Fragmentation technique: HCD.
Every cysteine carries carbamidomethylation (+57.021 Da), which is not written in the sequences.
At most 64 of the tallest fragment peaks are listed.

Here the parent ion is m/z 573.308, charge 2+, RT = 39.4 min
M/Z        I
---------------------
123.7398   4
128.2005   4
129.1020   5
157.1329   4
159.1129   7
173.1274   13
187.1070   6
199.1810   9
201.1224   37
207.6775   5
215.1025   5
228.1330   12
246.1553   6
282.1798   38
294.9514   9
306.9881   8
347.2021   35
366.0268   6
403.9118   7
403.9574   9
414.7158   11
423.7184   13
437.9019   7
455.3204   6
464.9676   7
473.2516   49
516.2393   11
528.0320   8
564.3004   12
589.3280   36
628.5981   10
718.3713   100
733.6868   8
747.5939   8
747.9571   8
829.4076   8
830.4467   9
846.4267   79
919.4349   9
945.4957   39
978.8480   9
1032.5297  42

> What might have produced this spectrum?
ISVQEEITAR
Est. probability: 99%

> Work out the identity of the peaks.
159.1129 internal SV-28, 173.1274 a2, 187.1070 internal SV, 201.1224 b2, 228.1330 internal VQ, 246.1553 y2, 282.1798 b3-18, 347.2021 y3, 414.7158 y7-18^2+, 423.7184 y7^2+, 473.2516 y8^2+, 564.3004 p-18^2+, 589.3280 y5, 718.3713 y6, 829.4076 y7-17, 846.4267 y7, 945.4957 y8, 1032.5297 y9